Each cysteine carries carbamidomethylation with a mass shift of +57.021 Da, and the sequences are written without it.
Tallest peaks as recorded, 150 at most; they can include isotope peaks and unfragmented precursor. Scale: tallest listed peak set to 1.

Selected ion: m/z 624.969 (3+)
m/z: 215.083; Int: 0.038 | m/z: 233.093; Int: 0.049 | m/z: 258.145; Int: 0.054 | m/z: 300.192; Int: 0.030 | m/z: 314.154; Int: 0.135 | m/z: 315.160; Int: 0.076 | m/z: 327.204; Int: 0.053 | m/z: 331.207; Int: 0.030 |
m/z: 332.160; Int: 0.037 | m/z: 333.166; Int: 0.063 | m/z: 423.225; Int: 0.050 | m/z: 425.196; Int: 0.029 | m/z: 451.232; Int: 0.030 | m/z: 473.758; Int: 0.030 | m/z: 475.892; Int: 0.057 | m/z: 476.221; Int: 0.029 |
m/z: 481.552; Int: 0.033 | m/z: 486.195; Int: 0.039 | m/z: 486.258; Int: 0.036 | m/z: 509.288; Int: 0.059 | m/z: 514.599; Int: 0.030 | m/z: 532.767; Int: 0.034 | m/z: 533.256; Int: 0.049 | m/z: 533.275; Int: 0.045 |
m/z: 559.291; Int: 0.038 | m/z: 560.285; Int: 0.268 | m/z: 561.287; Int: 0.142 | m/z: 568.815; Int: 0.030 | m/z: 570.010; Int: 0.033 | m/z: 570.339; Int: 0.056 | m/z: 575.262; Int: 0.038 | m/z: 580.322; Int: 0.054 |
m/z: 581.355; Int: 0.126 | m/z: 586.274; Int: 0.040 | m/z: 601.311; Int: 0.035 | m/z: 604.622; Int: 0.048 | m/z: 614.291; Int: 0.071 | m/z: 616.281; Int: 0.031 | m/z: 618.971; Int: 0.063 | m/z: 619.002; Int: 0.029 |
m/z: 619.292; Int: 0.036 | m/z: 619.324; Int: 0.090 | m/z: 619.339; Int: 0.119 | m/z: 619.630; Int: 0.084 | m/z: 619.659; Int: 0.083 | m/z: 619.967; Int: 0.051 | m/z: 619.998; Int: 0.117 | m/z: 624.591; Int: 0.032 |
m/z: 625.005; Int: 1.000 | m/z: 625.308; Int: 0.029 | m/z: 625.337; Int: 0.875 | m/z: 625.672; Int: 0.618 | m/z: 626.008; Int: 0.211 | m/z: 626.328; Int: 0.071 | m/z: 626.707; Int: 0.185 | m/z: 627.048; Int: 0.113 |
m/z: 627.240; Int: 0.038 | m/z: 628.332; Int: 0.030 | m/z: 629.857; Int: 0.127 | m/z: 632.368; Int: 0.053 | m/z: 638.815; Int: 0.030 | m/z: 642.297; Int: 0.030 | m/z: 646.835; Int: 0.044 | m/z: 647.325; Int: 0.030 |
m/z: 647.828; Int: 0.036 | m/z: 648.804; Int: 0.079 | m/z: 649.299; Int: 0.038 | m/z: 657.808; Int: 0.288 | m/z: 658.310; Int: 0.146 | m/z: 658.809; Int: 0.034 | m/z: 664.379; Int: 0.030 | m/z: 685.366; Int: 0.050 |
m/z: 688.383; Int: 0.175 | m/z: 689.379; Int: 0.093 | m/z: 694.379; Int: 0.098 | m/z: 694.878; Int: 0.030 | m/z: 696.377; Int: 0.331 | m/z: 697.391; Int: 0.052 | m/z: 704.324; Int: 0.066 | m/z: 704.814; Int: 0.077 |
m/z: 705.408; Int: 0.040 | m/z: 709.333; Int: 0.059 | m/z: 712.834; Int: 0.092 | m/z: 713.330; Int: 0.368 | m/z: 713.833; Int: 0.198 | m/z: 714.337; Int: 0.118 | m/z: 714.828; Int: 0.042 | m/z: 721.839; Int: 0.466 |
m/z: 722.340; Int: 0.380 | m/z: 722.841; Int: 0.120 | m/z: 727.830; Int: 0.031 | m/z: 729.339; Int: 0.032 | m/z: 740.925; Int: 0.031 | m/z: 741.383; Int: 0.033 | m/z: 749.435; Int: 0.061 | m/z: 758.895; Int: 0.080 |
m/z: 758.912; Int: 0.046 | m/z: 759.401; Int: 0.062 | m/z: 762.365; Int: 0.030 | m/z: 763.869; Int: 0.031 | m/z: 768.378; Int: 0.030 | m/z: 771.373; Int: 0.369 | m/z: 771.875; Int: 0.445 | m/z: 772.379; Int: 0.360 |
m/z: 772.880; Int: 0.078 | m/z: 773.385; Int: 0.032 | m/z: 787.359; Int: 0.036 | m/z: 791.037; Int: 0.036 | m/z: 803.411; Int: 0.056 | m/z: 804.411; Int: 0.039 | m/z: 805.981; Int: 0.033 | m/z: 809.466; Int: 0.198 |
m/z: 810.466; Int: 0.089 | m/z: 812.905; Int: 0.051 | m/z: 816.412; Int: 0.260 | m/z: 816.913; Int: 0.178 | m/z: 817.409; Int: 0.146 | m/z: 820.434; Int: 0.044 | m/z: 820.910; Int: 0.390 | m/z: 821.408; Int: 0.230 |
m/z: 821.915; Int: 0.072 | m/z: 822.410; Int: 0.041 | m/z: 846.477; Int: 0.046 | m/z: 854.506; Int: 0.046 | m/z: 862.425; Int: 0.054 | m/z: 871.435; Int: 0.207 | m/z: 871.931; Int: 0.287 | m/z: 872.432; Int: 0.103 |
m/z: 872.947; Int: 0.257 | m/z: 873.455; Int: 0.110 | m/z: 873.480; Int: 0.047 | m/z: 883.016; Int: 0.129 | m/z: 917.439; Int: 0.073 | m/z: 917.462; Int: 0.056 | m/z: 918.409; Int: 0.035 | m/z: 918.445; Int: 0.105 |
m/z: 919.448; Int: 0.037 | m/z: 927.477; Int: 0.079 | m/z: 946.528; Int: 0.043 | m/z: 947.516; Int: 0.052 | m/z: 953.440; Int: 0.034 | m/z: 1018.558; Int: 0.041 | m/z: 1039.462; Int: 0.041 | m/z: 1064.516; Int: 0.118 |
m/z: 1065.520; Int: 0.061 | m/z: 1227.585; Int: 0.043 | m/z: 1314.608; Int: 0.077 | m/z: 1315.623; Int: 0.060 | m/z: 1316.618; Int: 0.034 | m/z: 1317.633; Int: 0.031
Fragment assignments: 215.083 = b2-H2O, 233.093 = b2, 258.145 = y2-H2O, 300.192 = internal-TVV, 314.154 = b3-H2O, 327.204 = internal-VVQ, 332.160 = b3, 423.225 = y3, 532.767 = y8^2, 559.291 = b5, 560.285 = y4, 561.287 = y4 iso1, 614.291 = y9^2, 618.971 = precursor-H2O^3, 619.292 = precursor-NH3^3, 648.804 = b11-NH3^2, 657.808 = y10^2, 658.310 = y10^2 iso1, 658.809 = y10^2 iso2, 688.383 = y5, 712.834 = y11-H2O^2, 713.330 = y11-NH3^2, 713.833 = y11-NH3^2 iso1, 714.337 = y11-NH3^2 iso2, 721.839 = y11^2, 722.340 = y11^2 iso1, 722.841 = y11^2 iso2, 762.365 = y12-H2O^2, 771.373 = y12^2, 771.875 = y12^2 iso1, 772.379 = y12^2 iso2, 772.880 = y12^2 iso3, 803.411 = y6, 804.411 = y6 iso1, 820.910 = y13^2, 821.408 = y13^2 iso1, 821.915 = y13^2 iso2, 822.410 = y13^2 iso3, 862.425 = y14-H2O^2, 871.435 = y14^2, 871.931 = y14^2 iso1, 872.432 = y14^2 iso2, 917.439 = y7, 1064.516 = y8, 1065.520 = y8 iso1, 1227.585 = y9, 1314.608 = y10, 1315.623 = y10 iso1, 1316.618 = y10 iso2, 1317.633 = y10 iso3
Putative peptide: MTVVQSYFNDKHFEK (99%)
PTMs: none
Intensity explained: 43%
Cleavages seen: 12 of 14
Residues whose order the peaks leave open: F13-K15
Apparently also in the isolation window: KLDEEVAAAHLDHLGVR/3 at m/z 625.00, with 331.207 = y3, 486.258 = b4, 581.355 = y5, 696.377 = y6, 809.466 = y7, 927.477 = b9, 946.528 = y8

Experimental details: The sample under study is from Adineta vaga. The sample: material: whole animal soluble protein extract. Protein digestion was performed with trypsin. Acquisition instrument: timsTOF Pro.